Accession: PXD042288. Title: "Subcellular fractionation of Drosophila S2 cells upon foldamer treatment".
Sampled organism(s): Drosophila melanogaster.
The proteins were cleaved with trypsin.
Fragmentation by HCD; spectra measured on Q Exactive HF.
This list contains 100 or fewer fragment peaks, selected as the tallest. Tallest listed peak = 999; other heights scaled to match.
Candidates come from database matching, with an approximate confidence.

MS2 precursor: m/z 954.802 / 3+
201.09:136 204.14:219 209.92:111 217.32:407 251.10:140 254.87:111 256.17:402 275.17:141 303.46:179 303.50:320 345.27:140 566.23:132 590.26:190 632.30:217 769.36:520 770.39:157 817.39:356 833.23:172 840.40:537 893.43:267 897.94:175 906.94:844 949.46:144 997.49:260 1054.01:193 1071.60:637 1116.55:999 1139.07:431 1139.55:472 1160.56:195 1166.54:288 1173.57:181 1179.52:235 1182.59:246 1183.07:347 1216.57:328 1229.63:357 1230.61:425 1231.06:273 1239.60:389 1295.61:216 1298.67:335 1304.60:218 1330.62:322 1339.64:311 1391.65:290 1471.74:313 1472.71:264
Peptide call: ALAENSGINGTEIVNQLYLAHNNEAGK plus a sodium ion in place of a proton (+21.982 Da), site not determined [0.90]
Organism: Drosophila melanogaster
Precursor neutral mass: 2861.384 Da
Identified fragments:
  1116.55 y10
  840.40 y8
  769.36 y7
  1139.07 y21++
  1230.61 y23-H2O++
  256.17 b3
  1239.60 y23++
  1229.63 y11
  1330.62 y25-H2O++
  1471.74 y13
  1339.64 y25++
  893.43 y25+++
  1182.59 y22++
  1179.52 b12
  204.14 y2
  632.30 y6
  1295.61 y24-NH3++
  1054.01 y19++
  1173.57 y22-H2O++
  275.17 y3
  201.09 internal AE